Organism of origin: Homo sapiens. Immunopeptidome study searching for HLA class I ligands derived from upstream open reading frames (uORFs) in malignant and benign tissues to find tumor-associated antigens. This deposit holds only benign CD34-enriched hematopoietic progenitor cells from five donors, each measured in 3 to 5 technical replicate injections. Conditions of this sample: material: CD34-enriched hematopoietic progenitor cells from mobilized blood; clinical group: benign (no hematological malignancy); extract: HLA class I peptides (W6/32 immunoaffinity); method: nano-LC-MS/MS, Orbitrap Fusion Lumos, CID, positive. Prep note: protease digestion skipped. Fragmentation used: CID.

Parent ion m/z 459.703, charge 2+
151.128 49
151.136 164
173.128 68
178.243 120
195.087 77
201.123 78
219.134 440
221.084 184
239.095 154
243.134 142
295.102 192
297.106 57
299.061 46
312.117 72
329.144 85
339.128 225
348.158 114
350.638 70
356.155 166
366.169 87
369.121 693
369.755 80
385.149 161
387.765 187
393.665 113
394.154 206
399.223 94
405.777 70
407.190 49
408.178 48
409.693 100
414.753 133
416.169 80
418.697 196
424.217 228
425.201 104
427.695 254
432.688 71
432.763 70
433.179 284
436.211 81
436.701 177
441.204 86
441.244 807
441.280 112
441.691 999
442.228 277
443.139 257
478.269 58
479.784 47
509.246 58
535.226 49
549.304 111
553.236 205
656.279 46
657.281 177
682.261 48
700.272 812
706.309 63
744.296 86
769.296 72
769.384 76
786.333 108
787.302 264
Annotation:
b2: 195.087
y2-H2O: 201.123
y2: 219.134
y3-H2O: 348.158
b7++: 350.638
y3: 366.169
b8-H2O++: 385.149
b8++: 394.154
b6-H2O: 535.226
b6: 553.236
b7-H2O: 682.261
b7: 700.272
y7-H2O: 706.309
b8-H2O: 769.296
b8: 787.302
Proposed peptide: GHSGDVM[Oxidation]SL [0.99]
Mods: oxidation on M7
Formula: C36H59N11O15S
Theoretical neutral mass: 917.3913 Da
Explained intensity: 25%
Backbone bonds with an ion: 4 of 8
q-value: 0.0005
Observed mass: 917.391 Da
Order not shown by the fragments: G1-H2, S3-V6